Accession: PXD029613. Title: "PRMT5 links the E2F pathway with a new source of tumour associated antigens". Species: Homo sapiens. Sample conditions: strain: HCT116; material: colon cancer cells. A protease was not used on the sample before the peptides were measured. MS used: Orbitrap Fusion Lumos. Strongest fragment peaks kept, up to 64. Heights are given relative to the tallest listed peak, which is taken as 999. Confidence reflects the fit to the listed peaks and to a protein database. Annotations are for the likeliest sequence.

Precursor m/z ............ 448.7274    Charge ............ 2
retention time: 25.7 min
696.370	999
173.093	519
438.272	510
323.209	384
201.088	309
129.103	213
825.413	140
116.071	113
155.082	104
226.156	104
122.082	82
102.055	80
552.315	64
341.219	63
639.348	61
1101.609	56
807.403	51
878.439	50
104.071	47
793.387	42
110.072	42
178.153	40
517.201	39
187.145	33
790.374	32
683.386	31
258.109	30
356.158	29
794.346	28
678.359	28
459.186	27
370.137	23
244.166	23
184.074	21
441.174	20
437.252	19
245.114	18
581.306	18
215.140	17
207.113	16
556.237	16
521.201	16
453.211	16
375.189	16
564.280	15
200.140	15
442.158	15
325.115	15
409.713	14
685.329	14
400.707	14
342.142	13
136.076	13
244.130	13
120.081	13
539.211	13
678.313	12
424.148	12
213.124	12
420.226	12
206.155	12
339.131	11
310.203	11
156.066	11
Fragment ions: 102.055 = imm(E); 116.071 = y1; 173.093 = a2; 201.088 = b2; 226.156 = y2-H2O; 244.166 = y2; 258.109 = b3; 323.209 = y3-H2O; 341.219 = y3; 356.158 = int(GSNP); 437.252 = int(NPPK); 438.272 = y4; 441.174 = b5-H2O; 442.158 = b5-NH3; 459.186 = b5; 539.211 = b6-NH3; 552.315 = y5; 556.237 = b6; 639.348 = y6; 678.359 = y7-H2O; 696.370 = y7; 807.403 = y8-H2O; 825.413 = y8
Best hit: AEGSNPPKP, probability 0.99
PTMs: none
Elemental formula: C38H61N11O14
Monoisotopic mass: 895.4399 Da
Mass error: +0.3 ppm
Protein: Retinoblastoma-associated protein (RB1, P06400)
Residues: 863-871
Taxon: Homo sapiens
Order not fixed by the main ion series: none